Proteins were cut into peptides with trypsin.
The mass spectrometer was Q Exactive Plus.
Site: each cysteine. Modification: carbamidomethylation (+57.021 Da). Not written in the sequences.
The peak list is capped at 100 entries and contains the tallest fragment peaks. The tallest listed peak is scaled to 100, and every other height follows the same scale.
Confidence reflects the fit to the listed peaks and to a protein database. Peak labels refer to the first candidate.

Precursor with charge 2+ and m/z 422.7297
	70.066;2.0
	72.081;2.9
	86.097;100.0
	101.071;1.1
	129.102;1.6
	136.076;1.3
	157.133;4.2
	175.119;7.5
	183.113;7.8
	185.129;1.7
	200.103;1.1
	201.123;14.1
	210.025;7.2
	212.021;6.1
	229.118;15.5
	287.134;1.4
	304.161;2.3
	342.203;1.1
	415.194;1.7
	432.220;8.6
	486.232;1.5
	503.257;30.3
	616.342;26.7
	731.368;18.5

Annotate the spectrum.
175.12 → y1
304.16 → y2
432.22 → y3
503.26 → y4
616.34 → y5
731.37 → y6
229.12 → b2
342.20 → b3
287.13 → y2-NH3
415.19 → y3-NH3
486.23 → y4-NH3
201.12 → a2
157.13 → int. IA-CO
185.13 → int. IA
200.10 → int. AQ
86.10 → L/I immonium
101.07 → Q immonium

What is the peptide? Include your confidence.
LDIAQER
Probability correct: 0.99